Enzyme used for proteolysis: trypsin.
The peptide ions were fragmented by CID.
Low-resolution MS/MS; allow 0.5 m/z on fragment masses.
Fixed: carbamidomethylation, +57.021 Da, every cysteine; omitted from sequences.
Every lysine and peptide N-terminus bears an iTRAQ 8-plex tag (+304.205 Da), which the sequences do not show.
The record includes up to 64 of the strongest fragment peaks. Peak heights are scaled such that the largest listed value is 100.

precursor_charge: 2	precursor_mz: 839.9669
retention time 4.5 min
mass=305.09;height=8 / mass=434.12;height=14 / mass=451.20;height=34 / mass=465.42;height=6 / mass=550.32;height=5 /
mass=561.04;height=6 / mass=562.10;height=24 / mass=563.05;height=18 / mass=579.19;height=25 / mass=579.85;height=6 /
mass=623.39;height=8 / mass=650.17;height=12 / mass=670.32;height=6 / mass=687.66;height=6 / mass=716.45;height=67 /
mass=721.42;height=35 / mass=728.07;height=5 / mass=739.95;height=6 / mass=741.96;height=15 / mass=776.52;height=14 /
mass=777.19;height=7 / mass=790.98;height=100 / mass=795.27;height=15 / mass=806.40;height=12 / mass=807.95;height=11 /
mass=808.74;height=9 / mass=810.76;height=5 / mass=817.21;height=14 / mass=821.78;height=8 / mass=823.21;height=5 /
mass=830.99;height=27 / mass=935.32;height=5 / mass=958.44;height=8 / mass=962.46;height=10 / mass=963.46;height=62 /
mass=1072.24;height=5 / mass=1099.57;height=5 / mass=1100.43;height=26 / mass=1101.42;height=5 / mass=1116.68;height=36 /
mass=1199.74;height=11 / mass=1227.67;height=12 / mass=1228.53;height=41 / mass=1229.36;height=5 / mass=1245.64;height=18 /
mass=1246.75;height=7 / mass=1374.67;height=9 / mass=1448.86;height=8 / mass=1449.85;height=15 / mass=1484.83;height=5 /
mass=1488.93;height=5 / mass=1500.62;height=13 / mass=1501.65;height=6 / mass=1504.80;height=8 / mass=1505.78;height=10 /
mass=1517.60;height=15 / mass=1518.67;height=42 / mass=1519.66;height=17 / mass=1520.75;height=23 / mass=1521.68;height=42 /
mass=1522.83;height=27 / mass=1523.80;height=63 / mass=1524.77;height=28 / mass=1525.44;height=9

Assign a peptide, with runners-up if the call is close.
1. EESALEHQK (confidence 99%)

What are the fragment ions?
m/z 434.12: b1
m/z 451.20: y1
m/z 579.19: y2
m/z 623.39: y8 2+
m/z 650.17: b3
m/z 716.45: y3
m/z 721.42: b4
m/z 806.40: a5
m/z 830.99: p-H2O 2+
m/z 935.32: a6
m/z 958.44: y5
m/z 963.46: b6
m/z 1099.57: y7-NH3
m/z 1100.43: b7
m/z 1101.42: b7 iso1
m/z 1116.68: y7
m/z 1227.67: y8-H2O
m/z 1228.53: b8
m/z 1229.36: b8 iso1
m/z 1245.64: y8
m/z 1246.75: y8 iso1

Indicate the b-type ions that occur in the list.
b1, b3, b4, b6, b7 and b8.